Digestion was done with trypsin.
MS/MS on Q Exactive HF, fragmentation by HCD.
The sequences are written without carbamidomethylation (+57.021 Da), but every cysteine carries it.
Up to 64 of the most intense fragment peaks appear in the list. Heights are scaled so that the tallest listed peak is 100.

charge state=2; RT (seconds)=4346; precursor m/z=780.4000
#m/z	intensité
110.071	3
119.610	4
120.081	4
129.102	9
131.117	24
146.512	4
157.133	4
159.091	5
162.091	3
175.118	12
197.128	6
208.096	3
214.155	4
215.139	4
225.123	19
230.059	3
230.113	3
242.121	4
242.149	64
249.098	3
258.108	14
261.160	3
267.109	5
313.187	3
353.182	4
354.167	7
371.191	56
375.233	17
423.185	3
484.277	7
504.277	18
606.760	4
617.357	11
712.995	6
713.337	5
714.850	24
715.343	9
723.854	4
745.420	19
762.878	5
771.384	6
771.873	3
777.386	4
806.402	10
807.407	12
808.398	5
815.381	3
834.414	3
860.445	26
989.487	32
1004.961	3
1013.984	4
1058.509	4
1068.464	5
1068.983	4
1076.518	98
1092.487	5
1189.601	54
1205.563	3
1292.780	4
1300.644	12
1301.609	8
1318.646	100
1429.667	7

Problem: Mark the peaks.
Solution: 175.12: y1; 375.23: y3; 504.28: y4; 617.36: y5; 745.42: y6; 860.45: y7; 989.49: y8; 1076.52: y9; 1189.60: y10; 1318.65: y11; 723.85: y12++; 242.15: b2; 371.19: b3; 484.28: b4; 815.38: b7; 1058.51: y9-H2O; 1300.64: y11-H2O; 1301.61: y11-NH3; 1429.67: y12-NH3; 714.85: y12-H2O++; 715.34: y12-NH3++; 225.12: b2-NH3; 353.18: b3-H2O; 354.17: b3-NH3; 214.16: a2; 771.38: prec-H2O++; 230.11: internal QE-CO; 258.11: internal QE

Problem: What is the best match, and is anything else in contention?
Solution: IQELSEDQIESIR, 99%